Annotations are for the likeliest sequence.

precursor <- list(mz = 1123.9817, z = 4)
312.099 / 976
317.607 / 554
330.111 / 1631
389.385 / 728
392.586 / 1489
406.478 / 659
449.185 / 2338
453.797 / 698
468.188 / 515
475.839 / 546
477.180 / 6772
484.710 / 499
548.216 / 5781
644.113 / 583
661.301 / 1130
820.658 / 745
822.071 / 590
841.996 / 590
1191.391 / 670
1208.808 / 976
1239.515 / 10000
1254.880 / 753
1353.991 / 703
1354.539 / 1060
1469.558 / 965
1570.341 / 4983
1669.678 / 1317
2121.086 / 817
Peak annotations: 1239.515 y(10); 1354.539 y(11) +D; 1469.558 y(12) +D; 1669.678 y(14) +SL; 330.111 b(3) +[Gln->pyro-Glu]-QSM; 477.180 b(4) +F; 548.216 b(5) +A; 661.301 b(6) +L; 312.099 b(3)-H2O; 449.185 a(4)
Plausible peptides:
#1 [Gln->pyro-Glu]-QSMFALEPVDDFDLDHWGNFEPIHSLDDPSTMMEQMER [60%]
#2 something unlisted [40%]
Neutral mass: 4491.898 Da

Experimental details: Sample species: Schistosoma mansoni. The digest was prepared with trypsin.